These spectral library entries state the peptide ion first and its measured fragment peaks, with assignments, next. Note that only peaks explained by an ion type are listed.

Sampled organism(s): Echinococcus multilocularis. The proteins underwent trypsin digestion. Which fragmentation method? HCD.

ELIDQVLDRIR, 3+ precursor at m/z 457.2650
101.071   7 = immonium Q
102.056   7 = a1
112.087   4 = immonium R-NH3
158.093   3 = y1-NH3
175.119   28 = y1
200.140   4 = internal QV-CO
201.123   5 = internal ID-CO
215.139   39 = a2
222.656   26 = y3(2+)
225.123   6 = b2-H2O
228.134   3 = internal QV
229.118   8 = internal ID
243.133   6 = b2
244.093   22 = internal DQ
280.169   4 = y4(2+)
288.204   6 = y2
336.711   9 = y5(2+)
338.206   2 = b3-H2O
343.161   6 = internal DQV
357.177   7 = internal IDQ
386.246   15 = y6(2+)
427.279   5 = y3-NH3
441.270   15 = y7-H2O(2+)
441.763   30 = y7-NH3(2+)
444.304   14 = y3
450.275   64 = y7(2+)
498.788   3 = y8-H2O(2+)
499.277   8 = y8-NH3(2+)
507.788   100 = y8(2+)
542.305   12 = y4-NH3
555.328   2 = y9-H2O(2+)
564.331   50 = y9(2+)
620.871   3 = y10(2+)
654.407   3 = y5-H2O
655.390   20 = y5-NH3
754.456   10 = y6-NH3
997.541   2 = y8-NH3
Assignment confidence: almost certain, 99%